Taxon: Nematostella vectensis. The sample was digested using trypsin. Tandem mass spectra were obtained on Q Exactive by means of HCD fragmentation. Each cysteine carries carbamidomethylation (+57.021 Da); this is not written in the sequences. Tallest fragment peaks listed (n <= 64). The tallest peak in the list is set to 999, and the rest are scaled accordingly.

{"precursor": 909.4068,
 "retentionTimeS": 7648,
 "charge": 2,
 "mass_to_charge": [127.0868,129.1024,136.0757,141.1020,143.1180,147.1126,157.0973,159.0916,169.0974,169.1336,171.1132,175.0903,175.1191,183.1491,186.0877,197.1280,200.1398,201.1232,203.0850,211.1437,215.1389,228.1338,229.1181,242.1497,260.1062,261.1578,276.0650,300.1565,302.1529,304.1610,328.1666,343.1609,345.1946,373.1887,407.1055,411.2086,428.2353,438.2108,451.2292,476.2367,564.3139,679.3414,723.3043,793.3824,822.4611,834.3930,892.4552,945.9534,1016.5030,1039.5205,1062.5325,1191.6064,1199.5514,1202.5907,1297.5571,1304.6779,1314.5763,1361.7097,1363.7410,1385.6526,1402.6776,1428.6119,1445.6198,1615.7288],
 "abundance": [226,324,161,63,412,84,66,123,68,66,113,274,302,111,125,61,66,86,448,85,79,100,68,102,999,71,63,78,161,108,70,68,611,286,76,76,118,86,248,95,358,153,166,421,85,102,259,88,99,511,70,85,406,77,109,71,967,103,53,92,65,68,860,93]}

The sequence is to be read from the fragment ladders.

The precursor is at m/z 909.4068, its charge is 2+, and its neutral mass is 1816.799 Da.

For the y series, read from the C-terminus and start from water plus a proton (19.018):
y1 175.1191: +156.1013 = R
y2 304.1610: +129.0419 = E
y3 451.2292: +147.0682 = F
y4 564.3139: +113.0847 = L/I
y5 679.3414: +115.0275 = D
y6 793.3824: +114.0410 = N
y7 892.4552: +99.0728 = V
y8 1039.5205: +147.0653 = F
y9 1199.5514: +160.0309 = C(+57.02)
y10 1314.5763: +115.0249 = possibly D
y11 1445.6198: +131.0435 = M
y13 1615.7288: +170.1090 = a mass that would fit A + V, or G + L/I
Last y -> MH+ (whole peptide): 202.08 = a mass that would fit A + M, or D + S, or T + T

b ions in order from the N-terminus, measured from a proton (1.007):
b2 203.0850: +202.0777 = a mass that would fit A + M, or D + S, or T + T
b3 260.1062: +57.0212 = G
b4 373.1887: +113.0825 = L/I

So far the sequence reads [202.0777]GLM[115.0249]CFVNDLFER, with masses in place of the unread parts. Read L as L or I.

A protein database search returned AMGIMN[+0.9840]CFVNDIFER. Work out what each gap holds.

202.0777: AM, 202.078 by calculation
115.0249: N[+0.9840], 115.027 by calculation
The whole peptide comes to 1816.795 Da, against 1816.799 measured.

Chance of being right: 99%
Annotation:
internal GI-28 143.1180
internal GI 171.1132
a(2) 175.0903
y(1) 175.1191
internal DI-28 201.1232
b(2) 203.0850
internal DI 229.1181
b(3) 260.1062
internal IF 261.1578
internal N[+0.9840]C 276.0650
internal MGI 302.1529
y(2) 304.1610
internal NDI 343.1609
a(4) 345.1946
b(4) 373.1887
internal MN[+0.9840]C 407.1055
y(3) 451.2292
y(4) 564.3139
y(5) 679.3414
y(6) 793.3824
y(7) 892.4552
y(8) 1039.5205
y(9) 1199.5514
y(10)-17 1297.5571
y(10) 1314.5763
y(11) 1445.6198
y(13) 1615.7288